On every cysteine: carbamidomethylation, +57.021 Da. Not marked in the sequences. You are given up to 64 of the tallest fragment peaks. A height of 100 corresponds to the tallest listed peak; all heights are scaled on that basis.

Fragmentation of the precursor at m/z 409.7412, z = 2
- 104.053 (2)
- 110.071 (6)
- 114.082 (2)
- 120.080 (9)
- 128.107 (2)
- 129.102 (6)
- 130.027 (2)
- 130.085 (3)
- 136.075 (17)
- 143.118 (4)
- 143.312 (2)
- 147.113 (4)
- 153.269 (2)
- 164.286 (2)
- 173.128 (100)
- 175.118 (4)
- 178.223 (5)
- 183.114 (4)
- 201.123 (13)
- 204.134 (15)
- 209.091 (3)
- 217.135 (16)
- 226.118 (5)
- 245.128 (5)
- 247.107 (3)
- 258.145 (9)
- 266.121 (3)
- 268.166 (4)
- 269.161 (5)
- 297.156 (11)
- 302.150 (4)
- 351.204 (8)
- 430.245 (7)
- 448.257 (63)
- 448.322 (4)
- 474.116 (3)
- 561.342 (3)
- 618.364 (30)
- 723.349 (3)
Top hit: SLGLPFGK [0.99]
Molecular formula: C39H63N9O10
Measured neutral mass: 817.468 Da
Specificity: one end was not made by the enzyme
Peak annotations:
147.11	y1
204.13	y2
351.20	y3
448.26	y4
561.34	y5
618.36	y6
201.12	b2
258.15	b3
129.10	y1-H2O
130.09	y1-NH3
430.25	y4-H2O
183.11	b2-H2O
173.13	a2
217.14	PF-CO internal
245.13	PF internal
268.17	GLP internal
302.15	PFG internal
120.08	F immonium

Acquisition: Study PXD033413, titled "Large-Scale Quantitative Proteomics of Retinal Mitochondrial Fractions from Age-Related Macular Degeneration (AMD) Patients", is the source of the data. The analysed material came from Homo sapiens. Proteolytic enzyme: trypsin. Mass spectrometer: Orbitrap Fusion Lumos.